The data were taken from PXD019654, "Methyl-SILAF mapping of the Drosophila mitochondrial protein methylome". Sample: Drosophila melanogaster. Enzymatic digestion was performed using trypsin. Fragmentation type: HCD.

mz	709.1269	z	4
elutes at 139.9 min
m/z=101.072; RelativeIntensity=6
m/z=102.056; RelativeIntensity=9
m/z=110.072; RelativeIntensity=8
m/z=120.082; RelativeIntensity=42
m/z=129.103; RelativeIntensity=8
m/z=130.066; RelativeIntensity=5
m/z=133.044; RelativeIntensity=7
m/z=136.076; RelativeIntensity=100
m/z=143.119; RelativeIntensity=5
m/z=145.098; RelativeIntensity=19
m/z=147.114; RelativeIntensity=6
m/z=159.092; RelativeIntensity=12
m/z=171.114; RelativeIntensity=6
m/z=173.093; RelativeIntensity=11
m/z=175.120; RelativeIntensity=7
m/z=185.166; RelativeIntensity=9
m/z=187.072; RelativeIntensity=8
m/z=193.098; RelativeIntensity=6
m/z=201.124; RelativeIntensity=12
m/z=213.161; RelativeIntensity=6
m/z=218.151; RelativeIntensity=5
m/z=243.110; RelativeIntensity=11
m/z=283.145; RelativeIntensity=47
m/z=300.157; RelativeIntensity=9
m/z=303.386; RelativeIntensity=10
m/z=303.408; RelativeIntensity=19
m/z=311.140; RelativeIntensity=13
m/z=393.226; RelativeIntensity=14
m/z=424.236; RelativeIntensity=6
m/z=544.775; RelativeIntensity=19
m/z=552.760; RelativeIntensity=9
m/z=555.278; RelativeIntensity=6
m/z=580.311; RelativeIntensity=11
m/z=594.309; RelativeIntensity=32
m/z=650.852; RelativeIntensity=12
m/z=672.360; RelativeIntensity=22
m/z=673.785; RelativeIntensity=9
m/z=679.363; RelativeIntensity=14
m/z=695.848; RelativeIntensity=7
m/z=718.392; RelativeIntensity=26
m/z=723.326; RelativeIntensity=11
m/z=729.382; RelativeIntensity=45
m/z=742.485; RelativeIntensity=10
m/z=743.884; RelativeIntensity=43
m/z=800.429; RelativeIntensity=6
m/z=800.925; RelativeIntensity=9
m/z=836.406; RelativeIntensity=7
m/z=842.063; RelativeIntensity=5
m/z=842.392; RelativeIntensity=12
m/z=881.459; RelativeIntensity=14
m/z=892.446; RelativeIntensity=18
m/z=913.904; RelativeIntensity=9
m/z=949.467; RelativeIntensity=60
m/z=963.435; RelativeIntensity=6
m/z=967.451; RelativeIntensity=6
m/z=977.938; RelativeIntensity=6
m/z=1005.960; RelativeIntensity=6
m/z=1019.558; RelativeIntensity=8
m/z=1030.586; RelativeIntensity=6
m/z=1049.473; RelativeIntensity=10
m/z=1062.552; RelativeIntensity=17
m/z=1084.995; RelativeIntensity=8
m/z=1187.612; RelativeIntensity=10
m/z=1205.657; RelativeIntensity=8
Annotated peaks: 147.114 -> y1 | 218.151 -> y2 | 672.360 -> y6 | 729.382 -> y7 | 892.446 -> y8 | 949.467 -> y9 | 1062.552 -> y10 | 173.093 -> b2 | 1187.612 -> b23 2+ | 129.103 -> y1-H2O | 201.124 -> y2-NH3 | 145.098 -> a2 | 300.157 -> internal LGE | 101.072 -> imm(Q) | 102.056 -> imm(E) | 110.072 -> imm(H) | 136.076 -> imm(Y)
Top candidate: TAPPILGQHTDEVLGELLGYGPDELAK [probable]
Modifications: none
Molecular formula: C127H201N31O42
Precursor error: +8.4 ppm
Intensity explained: 39%
Protein's organism: Drosophila melanogaster
Precursor neutral mass: 2832.478 Da
Residues whose order the peaks leave open: T1-A2, P3-L17, P22-D23, E24-L25